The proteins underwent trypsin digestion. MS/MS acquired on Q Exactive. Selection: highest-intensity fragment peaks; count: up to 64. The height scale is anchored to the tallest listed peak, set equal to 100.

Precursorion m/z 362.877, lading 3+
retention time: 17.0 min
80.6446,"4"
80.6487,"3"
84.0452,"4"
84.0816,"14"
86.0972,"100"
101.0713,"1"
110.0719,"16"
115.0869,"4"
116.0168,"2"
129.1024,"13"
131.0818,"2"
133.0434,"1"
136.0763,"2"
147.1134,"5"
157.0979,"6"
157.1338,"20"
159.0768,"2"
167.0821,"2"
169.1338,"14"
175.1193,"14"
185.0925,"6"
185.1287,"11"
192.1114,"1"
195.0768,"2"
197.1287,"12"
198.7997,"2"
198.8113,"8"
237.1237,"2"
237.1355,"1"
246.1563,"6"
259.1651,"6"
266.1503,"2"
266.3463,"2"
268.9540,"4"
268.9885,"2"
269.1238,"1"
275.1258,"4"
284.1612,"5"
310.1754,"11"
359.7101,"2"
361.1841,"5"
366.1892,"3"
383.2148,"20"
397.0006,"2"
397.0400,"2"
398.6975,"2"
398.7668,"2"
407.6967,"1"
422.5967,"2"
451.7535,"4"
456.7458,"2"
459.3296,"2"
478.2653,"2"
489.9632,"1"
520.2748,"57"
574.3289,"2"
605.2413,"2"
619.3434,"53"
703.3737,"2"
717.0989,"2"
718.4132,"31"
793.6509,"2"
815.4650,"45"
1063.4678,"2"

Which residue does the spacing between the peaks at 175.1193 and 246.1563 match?
Measured gap 71.0370 versus residue mass 71.0371: a match to alanine (A).

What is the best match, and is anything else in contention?
LASPVVHHAR
ID confidence: 0.99

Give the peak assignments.
y1 +R: 175.12
y2 +A: 246.16
y3 +H: 383.21
y3++: 192.11
y4 +H: 520.27
y5 +V: 619.34
y5++: 310.18
y6 +V: 718.41
y6++: 359.71
y7 +P: 815.47
y8++ +S: 451.75
b2 +LA: 185.13
y3-NH3: 366.19
y9-H2O++: 478.27
a2: 157.13
int. AS-CO: 131.08
int. SP-CO: 157.10
int. AS: 159.08
int. SP-H2O: 167.08
int. PV-CO: 169.13
int. SP: 185.09
int. PV: 197.13
int. VH: 237.14
int. SPV-H2O: 266.15
int. HH: 275.13
int. SPV: 284.16
immonium L/I: 86.10
immonium H: 110.07

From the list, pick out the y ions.
y1, y2, y3, y4, y5, y6, y7 and y8.

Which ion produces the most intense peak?
The identity of the m/z 86.0972 peak is immonium L/I: the immonium ion of leucine or isoleucine.

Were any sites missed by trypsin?
It has none.